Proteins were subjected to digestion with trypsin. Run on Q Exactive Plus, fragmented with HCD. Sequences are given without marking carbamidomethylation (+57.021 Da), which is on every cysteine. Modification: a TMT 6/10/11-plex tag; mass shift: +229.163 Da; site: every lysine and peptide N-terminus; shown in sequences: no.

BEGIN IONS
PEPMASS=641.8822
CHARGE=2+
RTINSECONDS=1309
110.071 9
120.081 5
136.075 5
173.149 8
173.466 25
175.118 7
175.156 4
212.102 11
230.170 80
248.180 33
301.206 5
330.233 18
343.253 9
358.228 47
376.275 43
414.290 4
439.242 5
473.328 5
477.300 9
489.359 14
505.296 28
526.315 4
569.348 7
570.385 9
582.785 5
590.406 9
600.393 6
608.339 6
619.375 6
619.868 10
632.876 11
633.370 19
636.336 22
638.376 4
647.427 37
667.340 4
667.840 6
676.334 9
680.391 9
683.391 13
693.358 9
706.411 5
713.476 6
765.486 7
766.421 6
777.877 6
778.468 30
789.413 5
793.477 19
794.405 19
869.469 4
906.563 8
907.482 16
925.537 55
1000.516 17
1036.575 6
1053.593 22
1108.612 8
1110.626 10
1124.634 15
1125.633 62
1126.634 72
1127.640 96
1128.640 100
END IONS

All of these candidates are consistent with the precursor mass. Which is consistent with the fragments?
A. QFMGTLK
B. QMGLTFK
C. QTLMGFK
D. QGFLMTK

A, that is, QFMGTLK.

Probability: 0.99
Fragment annotation:
- y1, 376.275
- y2, 489.359
- y3, 590.406
- y4, 647.427
- y5, 778.468
- y6, 925.537
- b1, 358.228
- b2, 505.296
- b3, 636.336
- b4, 693.358
- b5, 794.405
- b6, 907.482
- b4-NH3, 676.334
- a1, 330.233
- a2, 477.300
- a3, 608.339
- p-H2O(2+), 632.876
- p-NH3(2+), 633.370
- Imm-F, 120.081
- cleaved tag, 230.170